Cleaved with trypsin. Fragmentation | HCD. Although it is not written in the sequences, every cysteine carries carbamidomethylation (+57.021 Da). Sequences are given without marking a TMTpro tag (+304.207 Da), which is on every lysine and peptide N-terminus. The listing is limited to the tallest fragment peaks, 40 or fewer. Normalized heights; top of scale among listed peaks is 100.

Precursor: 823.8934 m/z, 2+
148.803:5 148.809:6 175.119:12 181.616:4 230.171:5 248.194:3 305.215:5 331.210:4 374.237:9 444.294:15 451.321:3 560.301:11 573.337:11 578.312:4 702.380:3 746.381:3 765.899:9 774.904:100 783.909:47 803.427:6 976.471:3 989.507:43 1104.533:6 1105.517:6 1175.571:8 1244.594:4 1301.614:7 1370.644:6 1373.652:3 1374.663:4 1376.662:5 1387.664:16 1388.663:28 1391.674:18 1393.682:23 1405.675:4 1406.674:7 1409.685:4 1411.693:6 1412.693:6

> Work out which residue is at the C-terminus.
R, that is, arginine.

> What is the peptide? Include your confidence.
S(+79.97)ADWTEELGVR
Posterior probability: 0.99
Also possible: none

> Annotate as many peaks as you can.
- 175.119: y1+
- 331.210: y3+
- 444.294: y4+
- 573.337: y5+
- 702.380: y6+
- 803.427: y7+
- 989.507: y8+
- 1104.533: y9+
- 1175.571: y10+
- 560.301: b3-H3PO4+
- 746.381: b4-H3PO4+
- 976.471: b6-H3PO4+
- 1105.517: b7-H3PO4+
- 774.904: prec-H3PO4++
- 305.215: whole tag

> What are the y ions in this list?
y1, y3, y4, y5, y6, y7, y8, y9 and y10.

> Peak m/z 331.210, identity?
mz=331.210; ion=y3+; description=the last 3 residues (GVR), charge 1+

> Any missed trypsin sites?
Missed sites: 0.